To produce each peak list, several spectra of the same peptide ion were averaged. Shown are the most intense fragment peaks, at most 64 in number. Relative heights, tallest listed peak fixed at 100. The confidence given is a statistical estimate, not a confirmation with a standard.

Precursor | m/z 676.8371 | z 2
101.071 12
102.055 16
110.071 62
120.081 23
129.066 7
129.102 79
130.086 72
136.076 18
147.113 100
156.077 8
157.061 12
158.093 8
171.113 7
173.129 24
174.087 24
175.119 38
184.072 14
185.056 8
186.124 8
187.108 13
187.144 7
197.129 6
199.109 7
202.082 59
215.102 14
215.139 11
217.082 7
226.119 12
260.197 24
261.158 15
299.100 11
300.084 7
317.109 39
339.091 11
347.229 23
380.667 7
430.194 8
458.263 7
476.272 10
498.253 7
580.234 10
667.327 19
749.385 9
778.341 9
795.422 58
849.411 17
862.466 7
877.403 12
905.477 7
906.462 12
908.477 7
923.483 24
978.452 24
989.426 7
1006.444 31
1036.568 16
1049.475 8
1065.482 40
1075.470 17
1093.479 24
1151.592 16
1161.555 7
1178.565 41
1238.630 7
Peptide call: NSDIQPTVESLK plus a sodium ion in place of a proton (+21.982 Da), site not determined
Probability correct: 99%
Fragment matches:
m/z 101.07: imm(Q)
m/z 129.10: y1-H2O
m/z 130.09: y1-NH3
m/z 147.11: y1
m/z 171.11: internal-PT-CO
m/z 174.09: a2
m/z 184.07: b2-H2O
m/z 185.06: b2-NH3
m/z 199.11: internal-PT
m/z 202.08: b2
m/z 226.12: internal-QP
m/z 260.20: y2
m/z 299.10: b3-H2O
m/z 300.08: b3-NH3
m/z 317.11: b3
m/z 347.23: y3
m/z 430.19: b4
m/z 498.25: y4
m/z 795.42: y7
m/z 905.48: y8-H2O
m/z 906.46: y8-NH3
m/z 923.48: y8
m/z 978.45: a9
m/z 989.43: b9-NH3
m/z 1006.44: b9
m/z 1036.57: y9
m/z 1065.48: a10
m/z 1075.47: b10-H2O
m/z 1093.48: b10
m/z 1151.59: y10
m/z 1238.63: y11

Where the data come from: organism=Escherichia coli. Fragmentation | HCD.